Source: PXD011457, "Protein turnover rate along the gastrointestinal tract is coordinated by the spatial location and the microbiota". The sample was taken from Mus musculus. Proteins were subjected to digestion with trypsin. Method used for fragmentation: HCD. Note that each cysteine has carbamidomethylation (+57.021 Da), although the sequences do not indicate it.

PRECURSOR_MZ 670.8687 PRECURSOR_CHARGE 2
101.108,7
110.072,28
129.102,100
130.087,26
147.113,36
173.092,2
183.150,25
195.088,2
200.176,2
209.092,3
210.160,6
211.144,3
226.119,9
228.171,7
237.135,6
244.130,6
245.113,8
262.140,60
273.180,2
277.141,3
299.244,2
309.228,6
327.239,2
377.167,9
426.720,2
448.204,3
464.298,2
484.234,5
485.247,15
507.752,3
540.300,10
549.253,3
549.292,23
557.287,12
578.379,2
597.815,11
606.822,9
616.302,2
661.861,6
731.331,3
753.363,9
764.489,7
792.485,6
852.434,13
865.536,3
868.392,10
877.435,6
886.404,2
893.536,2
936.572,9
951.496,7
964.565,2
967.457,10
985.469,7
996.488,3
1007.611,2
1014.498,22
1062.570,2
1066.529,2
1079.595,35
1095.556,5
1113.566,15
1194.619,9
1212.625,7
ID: KVVHRTATADDK
Reliability: confident, 99%
PTMs: none | Calculated mass: 1339.7208 Da | Error: +1.5 ppm
Peak assignments: 129.102 [y1-H2O+], 262.140 [y2+], 147.113 [y1+], 1079.595 [b10+], 110.072 [immonium H], 130.087 [y1-NH3+], 1014.498 [y9+], 1113.566 [y10+], 557.287 [y10++], 597.815 [b11++], 540.300 [b10++], 606.822 [y11++], 936.572 [a9+], 377.167 [y3+], 1194.619 [b11+], 245.113 [y2-NH3+], 101.108 [a1+], 1212.625 [y11+], 228.171 [b2+], 764.489 [a7+], 661.861 [precursor-H2O++], 237.135 [internal VH], 244.130 [y2-H2O+], 309.228 [b3-H2O+], 792.485 [b7+], 210.160 [b2-H2O+], 877.435 [y8+], 1095.556 [y10-H2O+], 448.204 [y4+], 549.253 [y5+], 865.536 [a8+], 996.488 [y9-H2O+], 211.144 [b2-NH3+], 507.752 [y9++], 1062.570 [b10-NH3+], 327.239 [b3+], 893.536 [b8+], 200.176 [a2+], 299.244 [a3+], 964.565 [b9+], 173.092 [internal TA], 464.298 [b4+]